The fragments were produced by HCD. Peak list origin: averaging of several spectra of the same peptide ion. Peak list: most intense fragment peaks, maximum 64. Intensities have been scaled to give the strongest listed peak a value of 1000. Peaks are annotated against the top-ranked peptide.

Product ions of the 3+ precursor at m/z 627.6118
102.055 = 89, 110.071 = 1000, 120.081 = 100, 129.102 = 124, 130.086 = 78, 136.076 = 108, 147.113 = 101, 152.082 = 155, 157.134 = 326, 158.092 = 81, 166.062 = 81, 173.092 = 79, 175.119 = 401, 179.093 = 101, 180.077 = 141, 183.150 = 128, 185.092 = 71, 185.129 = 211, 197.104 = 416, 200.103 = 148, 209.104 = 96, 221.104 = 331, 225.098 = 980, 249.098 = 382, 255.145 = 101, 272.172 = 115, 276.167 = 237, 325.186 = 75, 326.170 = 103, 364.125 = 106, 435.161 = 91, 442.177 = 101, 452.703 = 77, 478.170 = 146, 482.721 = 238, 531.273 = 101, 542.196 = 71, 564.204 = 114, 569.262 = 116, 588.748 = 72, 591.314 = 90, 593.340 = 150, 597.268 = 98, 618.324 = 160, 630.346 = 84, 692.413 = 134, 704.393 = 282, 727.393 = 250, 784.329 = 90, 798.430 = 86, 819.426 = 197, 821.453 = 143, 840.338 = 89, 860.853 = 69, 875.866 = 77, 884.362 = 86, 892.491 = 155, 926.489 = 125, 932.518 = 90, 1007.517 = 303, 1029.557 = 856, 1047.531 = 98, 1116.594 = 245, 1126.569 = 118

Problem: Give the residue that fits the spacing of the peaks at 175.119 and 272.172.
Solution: They sit 97.053 apart, and that matches proline (P) (residue mass 97.053).

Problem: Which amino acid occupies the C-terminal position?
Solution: Arginine, written R.

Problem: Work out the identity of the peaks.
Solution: 102.055 imm(E) | 157.134 a2 | 158.092 y1-NH3 | 175.119 y1 | 185.129 b2 | 255.145 y2-NH3 | 272.172 y2 | 325.186 internal-PVQ | 531.273 y4 | 588.748 y10-NH3(2+) | 630.346 y5 | 727.393 y6 | 784.329 y14(2+) | 798.430 y7 | 840.338 y15-NH3(2+) | 875.866 y16-NH3(2+) | 926.489 y8

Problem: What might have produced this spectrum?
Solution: LAESEASNDQAPVQMPR and a potassium ion in place of a proton (+37.956 Da), position not fixed by the fragments
P(correct): 99%
Alternative assignments: -

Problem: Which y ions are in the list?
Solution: y1, y2, y4, y5, y6, y7, y8 and y14.

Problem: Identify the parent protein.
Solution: Z-ring associated protein G (zapG, P0ADW3), residues 99 to 115.

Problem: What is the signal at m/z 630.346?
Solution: It is y5 at m/z 630.346: the last 5 residues (VQMPR), charge 1+.